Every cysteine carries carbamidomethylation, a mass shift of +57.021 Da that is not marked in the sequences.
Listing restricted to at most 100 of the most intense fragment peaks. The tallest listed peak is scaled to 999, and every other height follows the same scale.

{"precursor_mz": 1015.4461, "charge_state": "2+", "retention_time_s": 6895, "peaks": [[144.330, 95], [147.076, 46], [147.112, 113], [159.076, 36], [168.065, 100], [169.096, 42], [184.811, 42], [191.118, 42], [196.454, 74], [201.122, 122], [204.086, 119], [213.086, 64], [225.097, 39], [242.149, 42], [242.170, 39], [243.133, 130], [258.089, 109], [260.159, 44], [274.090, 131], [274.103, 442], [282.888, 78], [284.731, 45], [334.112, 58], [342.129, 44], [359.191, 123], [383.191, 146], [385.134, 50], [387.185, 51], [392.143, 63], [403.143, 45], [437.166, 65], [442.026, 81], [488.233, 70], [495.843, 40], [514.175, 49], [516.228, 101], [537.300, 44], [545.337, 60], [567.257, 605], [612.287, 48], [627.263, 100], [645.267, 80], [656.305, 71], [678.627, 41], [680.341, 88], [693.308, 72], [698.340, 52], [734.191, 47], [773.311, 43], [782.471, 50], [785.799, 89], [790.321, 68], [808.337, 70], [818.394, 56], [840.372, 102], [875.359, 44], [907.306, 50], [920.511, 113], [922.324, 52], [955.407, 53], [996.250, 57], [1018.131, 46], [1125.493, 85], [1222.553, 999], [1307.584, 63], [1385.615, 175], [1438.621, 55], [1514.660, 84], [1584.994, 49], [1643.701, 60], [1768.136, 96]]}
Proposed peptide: TGDIEEYPGLDCLPCYK (high)
Molecular formula: C88H132N20O31S2; Calculated mass: 2028.8809 Da; Error: -1.6 ppm; Cleavages seen: 12 of 16; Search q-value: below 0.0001; Observed mass: 2028.878 Da
Explained peaks: 1222.55 [y10+]; 567.26 [y4+]; 274.10 [b3+]; 1385.62 [y11+]; 383.19 [PGLD internal]; 243.13 [IE internal]; 359.19 [a4+]; 147.11 [y1+]; 258.09 [PC internal]; 840.37 [y6+]; 516.23 [b5+]; 627.26 [b6-H2O+]; 680.34 [y5+]; 1125.49 [y9+]; 1514.66 [y12+]; 645.27 [b6+]; 693.31 [y11++]; 656.31 [PGLDCL internal]; 488.23 [a5+]; 808.34 [b7+]; 790.32 [b7-H2O+]; 1643.70 [y13+]; 955.41 [y7+]; 387.19 [b4+]; 159.08 [b2+]

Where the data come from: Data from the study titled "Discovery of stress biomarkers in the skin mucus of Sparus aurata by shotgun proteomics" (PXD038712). Sample species: Sparus aurata. Sample details: material: skin mucus; treatment: hypoxia. Protease: trypsin. Data acquired on Q Exactive.